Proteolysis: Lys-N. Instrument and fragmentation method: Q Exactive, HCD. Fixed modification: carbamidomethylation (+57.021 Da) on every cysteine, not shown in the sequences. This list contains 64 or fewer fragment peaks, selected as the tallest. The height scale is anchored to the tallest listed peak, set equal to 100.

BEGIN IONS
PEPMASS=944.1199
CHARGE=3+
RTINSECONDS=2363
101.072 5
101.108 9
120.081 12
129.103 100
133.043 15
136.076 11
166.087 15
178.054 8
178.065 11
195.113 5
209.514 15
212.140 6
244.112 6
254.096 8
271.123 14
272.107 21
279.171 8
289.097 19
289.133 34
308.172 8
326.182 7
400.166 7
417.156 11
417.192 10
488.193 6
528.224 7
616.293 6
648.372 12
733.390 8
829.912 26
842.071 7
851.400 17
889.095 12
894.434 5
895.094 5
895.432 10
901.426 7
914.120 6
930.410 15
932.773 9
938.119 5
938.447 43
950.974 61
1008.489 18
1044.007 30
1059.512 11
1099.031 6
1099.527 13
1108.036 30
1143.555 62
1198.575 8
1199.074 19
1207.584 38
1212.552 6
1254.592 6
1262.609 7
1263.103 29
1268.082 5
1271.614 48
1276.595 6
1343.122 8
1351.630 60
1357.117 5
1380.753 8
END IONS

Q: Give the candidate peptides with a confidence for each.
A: KCQQAQADLESVQRESRGYSTEIF
Assignment confidence: confident
Other candidates: -

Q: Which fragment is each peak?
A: y1+ 166.087; y2+ 279.171; y9+ 1059.512; y14++ 829.912; y15++ 894.434; y16++ 950.974; y17++ 1008.489; y18++ 1044.007; y19++ 1108.036; y20++ 1143.555; y21++ 1207.584; y22++ 1271.614; y23++ 1351.630; y23+++ 901.426; b2+ 289.133; b3+ 417.192; b5+ 616.293; b8+ 930.410; b22++ 1276.595; y19-H2O++ 1099.031; y19-NH3++ 1099.527; y21-H2O++ 1198.575; y21-NH3++ 1199.074; y22-H2O++ 1262.609; y22-NH3++ 1263.103; y23-NH3++ 1343.122; b2-H2O+ 271.123; b2-NH3+ 272.107; b3-NH3+ 400.166; b4-NH3+ 528.224; b22-NH3++ 1268.082; a1+ 101.108; parent-H2O+++ 938.119; parent-NH3+++ 938.447; int(CQ) 289.097; int(CQQ) 417.156; int(CQQA) 488.193; Q immonium 101.072; F immonium 120.081; C(cam) immonium 133.043; Y immonium 136.076